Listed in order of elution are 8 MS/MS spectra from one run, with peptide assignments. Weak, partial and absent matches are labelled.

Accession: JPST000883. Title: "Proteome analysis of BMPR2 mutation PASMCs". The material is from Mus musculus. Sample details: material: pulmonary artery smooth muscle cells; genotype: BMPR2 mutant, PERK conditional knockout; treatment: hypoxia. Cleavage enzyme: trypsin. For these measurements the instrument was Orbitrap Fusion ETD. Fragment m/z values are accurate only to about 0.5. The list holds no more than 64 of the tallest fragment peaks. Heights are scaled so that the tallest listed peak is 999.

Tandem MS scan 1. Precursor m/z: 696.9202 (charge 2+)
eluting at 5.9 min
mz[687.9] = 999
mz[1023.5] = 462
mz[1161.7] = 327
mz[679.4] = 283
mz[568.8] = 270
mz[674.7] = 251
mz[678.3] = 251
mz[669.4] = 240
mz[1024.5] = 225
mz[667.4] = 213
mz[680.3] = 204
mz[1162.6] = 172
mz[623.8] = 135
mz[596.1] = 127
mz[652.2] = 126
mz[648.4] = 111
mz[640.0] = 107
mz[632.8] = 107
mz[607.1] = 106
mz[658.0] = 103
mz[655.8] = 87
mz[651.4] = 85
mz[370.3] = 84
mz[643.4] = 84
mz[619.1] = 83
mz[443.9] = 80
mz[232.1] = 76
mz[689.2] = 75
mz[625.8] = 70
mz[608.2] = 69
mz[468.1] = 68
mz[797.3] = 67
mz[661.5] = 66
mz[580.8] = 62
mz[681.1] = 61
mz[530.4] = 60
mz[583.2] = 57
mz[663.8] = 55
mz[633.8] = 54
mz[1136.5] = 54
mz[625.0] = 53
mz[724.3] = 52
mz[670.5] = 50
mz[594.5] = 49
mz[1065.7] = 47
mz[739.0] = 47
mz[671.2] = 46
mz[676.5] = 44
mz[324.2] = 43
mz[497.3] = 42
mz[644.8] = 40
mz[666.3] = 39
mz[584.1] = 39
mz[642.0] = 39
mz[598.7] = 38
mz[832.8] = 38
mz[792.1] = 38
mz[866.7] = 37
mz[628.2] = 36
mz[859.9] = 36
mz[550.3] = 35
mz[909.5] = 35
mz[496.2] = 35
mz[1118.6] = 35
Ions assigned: 687.9 precursor-H2O^2; 1023.5 y9; 1161.7 b10; 568.8 y10^2; 669.4 y6; 1024.5 y9 13C; 1162.6 b10 13C; 623.8 y11-H2O^2; 596.1 b5; 632.8 y11^2; 651.4 y6-H2O; 370.3 b3; 443.9 y4; 232.1 y2; 1136.5 y10; 724.3 b6; 670.5 y6 13C; 909.5 y8-NH3; 1118.6 y10-H2O
Call: KKLPEKPKPN[Deamidated]GR (0.98)

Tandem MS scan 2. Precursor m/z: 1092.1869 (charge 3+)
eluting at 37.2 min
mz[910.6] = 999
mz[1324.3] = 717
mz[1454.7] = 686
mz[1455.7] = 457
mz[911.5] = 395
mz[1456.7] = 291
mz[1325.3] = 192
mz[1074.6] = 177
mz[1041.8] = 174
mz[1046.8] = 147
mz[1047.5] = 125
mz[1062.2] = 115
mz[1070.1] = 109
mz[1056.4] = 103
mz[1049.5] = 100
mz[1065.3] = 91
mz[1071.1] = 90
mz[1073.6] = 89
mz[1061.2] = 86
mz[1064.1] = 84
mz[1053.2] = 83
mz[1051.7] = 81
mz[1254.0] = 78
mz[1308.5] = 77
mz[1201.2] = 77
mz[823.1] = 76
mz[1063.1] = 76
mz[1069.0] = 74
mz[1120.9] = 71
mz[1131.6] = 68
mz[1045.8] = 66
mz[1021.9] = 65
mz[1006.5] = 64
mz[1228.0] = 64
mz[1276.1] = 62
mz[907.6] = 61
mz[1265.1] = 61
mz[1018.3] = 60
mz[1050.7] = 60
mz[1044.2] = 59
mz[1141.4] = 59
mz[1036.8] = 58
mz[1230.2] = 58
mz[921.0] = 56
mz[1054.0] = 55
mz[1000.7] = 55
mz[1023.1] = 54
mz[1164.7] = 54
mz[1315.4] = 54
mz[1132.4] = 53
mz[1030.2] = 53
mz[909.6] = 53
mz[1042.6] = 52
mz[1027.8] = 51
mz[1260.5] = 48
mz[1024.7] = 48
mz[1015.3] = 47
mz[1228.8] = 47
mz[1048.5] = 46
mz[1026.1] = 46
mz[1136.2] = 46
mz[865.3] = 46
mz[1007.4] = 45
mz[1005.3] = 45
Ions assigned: none made
Call: no confident match

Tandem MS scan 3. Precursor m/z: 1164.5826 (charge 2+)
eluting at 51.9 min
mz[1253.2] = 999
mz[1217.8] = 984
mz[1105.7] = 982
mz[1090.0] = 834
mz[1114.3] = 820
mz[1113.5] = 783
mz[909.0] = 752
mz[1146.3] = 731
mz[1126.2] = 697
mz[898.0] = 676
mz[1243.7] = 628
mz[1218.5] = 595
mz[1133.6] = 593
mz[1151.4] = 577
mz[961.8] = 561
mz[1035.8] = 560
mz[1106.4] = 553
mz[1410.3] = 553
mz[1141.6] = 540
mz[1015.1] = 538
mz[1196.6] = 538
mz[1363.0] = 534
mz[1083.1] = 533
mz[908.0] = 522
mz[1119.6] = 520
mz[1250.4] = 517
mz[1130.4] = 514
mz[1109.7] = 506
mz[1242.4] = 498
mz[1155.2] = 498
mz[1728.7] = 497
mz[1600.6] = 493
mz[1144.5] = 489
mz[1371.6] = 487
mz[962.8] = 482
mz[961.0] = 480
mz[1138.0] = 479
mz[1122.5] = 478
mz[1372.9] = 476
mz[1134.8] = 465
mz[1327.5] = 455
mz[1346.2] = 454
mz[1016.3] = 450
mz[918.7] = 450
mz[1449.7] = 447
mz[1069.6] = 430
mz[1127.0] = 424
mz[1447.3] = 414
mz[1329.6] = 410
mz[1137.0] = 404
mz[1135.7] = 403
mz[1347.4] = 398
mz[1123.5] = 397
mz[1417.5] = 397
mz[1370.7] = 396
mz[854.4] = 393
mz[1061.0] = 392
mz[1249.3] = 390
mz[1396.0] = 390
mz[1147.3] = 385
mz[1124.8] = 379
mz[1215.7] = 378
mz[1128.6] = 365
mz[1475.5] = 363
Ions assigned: 1113.5 y9; 1242.4 y10; 1155.2 precursor-H2O^2; 1728.7 y14; 1600.6 y13; 1370.7 y11
Call: KQVQDQTEKELFESYIEGR picked at isotope +1 (0.65); something unlisted (0.35)

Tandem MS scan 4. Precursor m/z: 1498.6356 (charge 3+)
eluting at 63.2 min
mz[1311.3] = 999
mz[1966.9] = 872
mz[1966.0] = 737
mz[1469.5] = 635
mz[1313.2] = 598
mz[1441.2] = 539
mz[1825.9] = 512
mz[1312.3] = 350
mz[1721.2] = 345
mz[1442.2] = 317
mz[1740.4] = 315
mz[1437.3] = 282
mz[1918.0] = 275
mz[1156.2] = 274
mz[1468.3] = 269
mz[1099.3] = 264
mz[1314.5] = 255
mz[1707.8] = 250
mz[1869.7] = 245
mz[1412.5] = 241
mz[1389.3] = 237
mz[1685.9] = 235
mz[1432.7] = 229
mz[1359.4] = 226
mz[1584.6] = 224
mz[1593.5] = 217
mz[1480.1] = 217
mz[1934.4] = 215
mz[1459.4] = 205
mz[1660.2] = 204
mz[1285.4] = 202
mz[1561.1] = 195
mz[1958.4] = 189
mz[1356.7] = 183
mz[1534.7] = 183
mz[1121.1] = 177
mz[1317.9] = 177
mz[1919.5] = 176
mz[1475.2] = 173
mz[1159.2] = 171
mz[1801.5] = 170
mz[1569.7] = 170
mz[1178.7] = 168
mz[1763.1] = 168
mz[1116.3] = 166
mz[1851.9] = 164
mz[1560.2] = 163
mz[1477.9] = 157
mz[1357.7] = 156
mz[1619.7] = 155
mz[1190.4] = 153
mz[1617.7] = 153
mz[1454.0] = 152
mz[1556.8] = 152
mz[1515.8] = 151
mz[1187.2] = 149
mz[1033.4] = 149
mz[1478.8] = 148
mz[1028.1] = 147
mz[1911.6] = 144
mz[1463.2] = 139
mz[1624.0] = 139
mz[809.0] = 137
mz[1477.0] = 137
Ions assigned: 1311.3 y35^3; 1966.0 y35^2; 1469.5 y13; 1441.2 y25^2; 1156.2 y10; 1099.3 y9; 1869.7 b17; 1660.2 b30-H2O^2; 1285.4 y11; 1121.1 b21^2; 1801.5 y16; 1560.2 b28-H2O^2; 1477.0 b26^2
Call: ALSMC[Carbamidomethyl]PPSPLGC[Carbamidomethyl]ELVKEPGC[Carbamidomethyl]GC[Carbamidomethyl]C[Carbamidomethyl]MTC[Carbamidomethyl]ALAEGQSC[Carbamidomethyl]GVYTER picked at isotope +1 (0.85); something unlisted (0.15)

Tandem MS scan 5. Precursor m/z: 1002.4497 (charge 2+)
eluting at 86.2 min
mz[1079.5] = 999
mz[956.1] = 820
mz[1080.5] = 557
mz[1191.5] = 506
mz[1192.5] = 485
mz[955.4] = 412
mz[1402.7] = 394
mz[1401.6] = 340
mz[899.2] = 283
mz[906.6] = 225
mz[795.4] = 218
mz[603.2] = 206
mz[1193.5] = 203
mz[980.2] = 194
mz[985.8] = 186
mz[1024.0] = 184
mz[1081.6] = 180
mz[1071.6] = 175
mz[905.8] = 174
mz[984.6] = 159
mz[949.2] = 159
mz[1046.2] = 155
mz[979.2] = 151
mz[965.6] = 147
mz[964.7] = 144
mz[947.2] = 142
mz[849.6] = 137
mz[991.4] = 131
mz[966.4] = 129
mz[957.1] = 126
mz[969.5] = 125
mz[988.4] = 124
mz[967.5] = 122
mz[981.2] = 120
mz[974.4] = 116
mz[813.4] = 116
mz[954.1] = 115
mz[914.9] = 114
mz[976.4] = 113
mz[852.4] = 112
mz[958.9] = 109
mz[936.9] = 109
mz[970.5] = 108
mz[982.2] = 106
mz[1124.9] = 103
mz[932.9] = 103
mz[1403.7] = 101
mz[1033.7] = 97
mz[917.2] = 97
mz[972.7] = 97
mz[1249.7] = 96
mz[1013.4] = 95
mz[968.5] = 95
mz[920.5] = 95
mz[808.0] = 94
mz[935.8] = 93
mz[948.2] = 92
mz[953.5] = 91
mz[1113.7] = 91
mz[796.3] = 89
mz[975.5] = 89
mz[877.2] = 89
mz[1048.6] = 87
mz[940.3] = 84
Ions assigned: 1191.5 y9; 1401.6 y11; 795.4 b8-H2O; 603.2 b6; 965.6 y7; 813.4 b8; 852.4 y6; 796.3 b8-H2O 13C
Call: C[Pyro-carbamidomethyl]TAEGTPLPEIDWMIC[Carbamidomethyl]K (0.35); something unlisted (0.65)

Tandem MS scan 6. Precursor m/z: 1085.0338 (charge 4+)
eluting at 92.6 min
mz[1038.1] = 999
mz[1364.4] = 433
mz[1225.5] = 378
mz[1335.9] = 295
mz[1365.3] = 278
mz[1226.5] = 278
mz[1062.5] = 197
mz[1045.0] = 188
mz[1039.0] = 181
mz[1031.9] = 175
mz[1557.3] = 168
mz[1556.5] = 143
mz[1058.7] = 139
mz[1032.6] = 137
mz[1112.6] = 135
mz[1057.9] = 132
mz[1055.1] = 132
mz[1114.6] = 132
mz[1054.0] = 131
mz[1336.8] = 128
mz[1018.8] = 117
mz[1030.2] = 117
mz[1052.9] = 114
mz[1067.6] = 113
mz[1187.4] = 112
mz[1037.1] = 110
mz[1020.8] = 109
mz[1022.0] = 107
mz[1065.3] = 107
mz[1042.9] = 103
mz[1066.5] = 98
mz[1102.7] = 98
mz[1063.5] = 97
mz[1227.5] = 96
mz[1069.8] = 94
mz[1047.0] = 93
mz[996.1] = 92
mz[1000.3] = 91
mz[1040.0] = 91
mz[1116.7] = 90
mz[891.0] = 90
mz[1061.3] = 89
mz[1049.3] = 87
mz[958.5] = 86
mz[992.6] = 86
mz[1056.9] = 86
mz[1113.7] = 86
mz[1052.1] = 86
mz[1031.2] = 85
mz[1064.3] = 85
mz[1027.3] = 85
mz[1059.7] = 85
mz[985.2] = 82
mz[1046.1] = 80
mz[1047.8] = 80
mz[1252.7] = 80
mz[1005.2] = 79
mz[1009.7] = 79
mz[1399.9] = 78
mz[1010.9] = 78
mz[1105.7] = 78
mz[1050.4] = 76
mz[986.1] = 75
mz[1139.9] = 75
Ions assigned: none made
Call: no reliable match

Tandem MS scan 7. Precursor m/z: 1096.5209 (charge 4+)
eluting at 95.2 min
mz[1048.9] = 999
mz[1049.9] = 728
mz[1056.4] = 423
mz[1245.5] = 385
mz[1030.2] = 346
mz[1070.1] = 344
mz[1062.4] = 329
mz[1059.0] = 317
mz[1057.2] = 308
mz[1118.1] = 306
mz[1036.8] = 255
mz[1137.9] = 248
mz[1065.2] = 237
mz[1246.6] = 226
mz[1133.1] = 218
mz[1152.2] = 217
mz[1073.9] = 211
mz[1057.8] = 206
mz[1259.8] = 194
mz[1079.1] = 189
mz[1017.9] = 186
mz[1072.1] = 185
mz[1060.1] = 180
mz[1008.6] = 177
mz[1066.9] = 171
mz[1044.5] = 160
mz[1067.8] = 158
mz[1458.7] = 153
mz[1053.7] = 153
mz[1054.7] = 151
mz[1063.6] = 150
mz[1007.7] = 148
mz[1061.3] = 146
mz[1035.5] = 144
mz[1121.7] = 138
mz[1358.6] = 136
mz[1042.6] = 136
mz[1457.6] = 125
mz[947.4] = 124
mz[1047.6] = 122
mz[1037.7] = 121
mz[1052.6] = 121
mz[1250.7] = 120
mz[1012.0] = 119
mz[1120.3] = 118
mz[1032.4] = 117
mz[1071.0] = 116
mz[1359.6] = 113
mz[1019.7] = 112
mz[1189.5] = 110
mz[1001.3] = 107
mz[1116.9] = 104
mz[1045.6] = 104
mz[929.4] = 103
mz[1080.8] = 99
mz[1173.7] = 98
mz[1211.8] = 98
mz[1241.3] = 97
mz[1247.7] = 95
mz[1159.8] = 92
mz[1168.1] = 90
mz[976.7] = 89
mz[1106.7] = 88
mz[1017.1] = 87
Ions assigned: none made
Call: no reliable match

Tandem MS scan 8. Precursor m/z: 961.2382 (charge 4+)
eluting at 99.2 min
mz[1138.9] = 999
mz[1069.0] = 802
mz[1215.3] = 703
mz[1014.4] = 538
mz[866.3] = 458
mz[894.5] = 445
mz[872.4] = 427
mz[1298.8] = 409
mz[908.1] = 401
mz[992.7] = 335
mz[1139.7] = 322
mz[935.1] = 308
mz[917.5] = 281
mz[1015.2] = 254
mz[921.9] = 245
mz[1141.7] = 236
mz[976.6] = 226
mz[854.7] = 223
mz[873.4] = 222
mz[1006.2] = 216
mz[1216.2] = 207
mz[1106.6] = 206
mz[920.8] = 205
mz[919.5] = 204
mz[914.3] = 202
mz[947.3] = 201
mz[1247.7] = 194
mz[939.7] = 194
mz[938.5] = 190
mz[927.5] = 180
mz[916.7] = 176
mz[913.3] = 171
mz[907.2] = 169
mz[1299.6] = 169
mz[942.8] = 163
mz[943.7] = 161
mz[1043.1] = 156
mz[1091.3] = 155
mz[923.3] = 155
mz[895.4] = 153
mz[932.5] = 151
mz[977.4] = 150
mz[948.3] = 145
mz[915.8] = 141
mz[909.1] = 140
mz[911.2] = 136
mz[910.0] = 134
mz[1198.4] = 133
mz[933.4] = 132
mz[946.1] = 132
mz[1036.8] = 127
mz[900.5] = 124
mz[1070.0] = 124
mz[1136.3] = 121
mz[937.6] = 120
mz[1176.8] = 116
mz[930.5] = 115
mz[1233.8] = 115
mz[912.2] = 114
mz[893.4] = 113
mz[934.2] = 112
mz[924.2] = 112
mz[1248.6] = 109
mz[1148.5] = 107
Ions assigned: 1138.9 y31^3; 1215.3 y33^3; 1014.4 y28^3; 1141.7 y20^2; 1091.3 y19^2; 1198.4 y21^2; 1136.3 b22^2; 1233.8 y22^2
Call: VVDNPIYLSDMGAALTGAESHELQDVLEETNILKR picked at isotope +1 (0.65); VVDN[Deamidated]PIYLSDMGAALTGAESHELQDVLEETNILKR (0.15); something unlisted (0.20)